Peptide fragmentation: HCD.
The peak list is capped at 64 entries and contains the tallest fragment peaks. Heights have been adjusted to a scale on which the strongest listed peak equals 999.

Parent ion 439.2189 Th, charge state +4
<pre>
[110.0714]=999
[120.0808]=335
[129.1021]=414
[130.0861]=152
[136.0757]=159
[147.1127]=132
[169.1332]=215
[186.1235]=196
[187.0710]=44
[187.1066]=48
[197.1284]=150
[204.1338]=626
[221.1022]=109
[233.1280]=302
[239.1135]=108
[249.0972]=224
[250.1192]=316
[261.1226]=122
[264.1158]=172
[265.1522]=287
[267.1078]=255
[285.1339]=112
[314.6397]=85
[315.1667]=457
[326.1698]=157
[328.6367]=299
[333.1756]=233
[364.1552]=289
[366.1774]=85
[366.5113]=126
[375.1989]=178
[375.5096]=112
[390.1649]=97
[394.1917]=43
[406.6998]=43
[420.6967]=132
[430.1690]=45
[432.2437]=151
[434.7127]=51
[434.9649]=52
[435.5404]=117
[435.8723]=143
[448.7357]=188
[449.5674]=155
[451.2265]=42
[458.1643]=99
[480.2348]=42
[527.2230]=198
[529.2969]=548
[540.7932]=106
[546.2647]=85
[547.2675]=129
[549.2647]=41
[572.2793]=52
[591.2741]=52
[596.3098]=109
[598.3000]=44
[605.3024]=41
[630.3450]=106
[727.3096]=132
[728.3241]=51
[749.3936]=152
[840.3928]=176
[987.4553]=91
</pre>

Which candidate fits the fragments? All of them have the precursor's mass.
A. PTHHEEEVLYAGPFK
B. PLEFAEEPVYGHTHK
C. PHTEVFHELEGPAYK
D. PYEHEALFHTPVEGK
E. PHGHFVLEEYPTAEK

Select D (PYEHEALFHTPVEGK). b and y ions matched to peaks: 1 for A, 1 for B, 1 for C, 18 for D and 1 for E.

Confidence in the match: 99%
Peak identities: 110.0714 imm(H) | 204.1338 y_2 | 529.2969 y_5 | 315.1667 y_3-H2O | 129.1021 y_1-H2O | 120.0808 imm(F) | 233.1280 a_2 | 328.6367 b_5^2+ | 364.1552 b_6^2+ | 265.1522 y_5^2+ | 267.1078 internal-EH | 333.1756 y_3 | 249.0972 internal-EH-H2O | 169.1332 internal-PV-CO | 527.2230 b_4 | 186.1235 y_2-H2O | 448.7357 y_8-H2O^2+ | 375.1989 y_7-H2O^2+ | 840.3928 b_7 | 264.1158 b_4^2+ | 136.0757 imm(Y) | 326.1698 internal-PVE | 130.0861 y_1-NH3 | 749.3936 y_7-H2O | 432.2437 y_4 | 197.1284 internal-PV | 727.3096 b_6 | 147.1127 y_1 | 420.6967 b_7^2+ | 261.1226 b_2 | 375.5096 b_9^3+ | 285.1339 internal-FH | 221.1022 internal-HT-H2O | 239.1135 internal-HT | 540.7932 y_10-H2O^2+ | 630.3450 y_6 | 390.1649 b_3 | 987.4553 b_8 | 434.9649 parent-NH3^4+ | 434.7127 parent-H2O^4+ | 187.1066 y_2-NH3 | 430.1690 internal-YEH | 187.0710 internal-EG | 451.2265 internal-HEAL